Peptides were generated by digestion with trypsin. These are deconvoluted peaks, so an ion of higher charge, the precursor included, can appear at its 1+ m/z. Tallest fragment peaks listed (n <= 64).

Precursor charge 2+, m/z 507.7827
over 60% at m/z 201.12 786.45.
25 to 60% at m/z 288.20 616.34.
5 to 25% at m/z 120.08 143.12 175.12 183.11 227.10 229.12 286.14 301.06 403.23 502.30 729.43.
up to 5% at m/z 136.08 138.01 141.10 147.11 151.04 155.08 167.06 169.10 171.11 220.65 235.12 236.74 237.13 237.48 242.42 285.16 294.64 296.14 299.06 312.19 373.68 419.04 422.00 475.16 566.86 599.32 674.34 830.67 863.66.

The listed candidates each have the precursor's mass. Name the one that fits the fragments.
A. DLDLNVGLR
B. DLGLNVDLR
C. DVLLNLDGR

It is B, DLGLNVDLR.

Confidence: secure
Fragment matches: internal LG-CO (143.12); internal LG (171.11); y1 (175.12); a2 (201.12); b2 (229.12); internal GLN (285.16); b3 (286.14); y2 (288.20); y3 (403.23); y4 (502.30); y5-NH3 (599.32); y5 (616.34); y6 (729.43); y7 (786.45)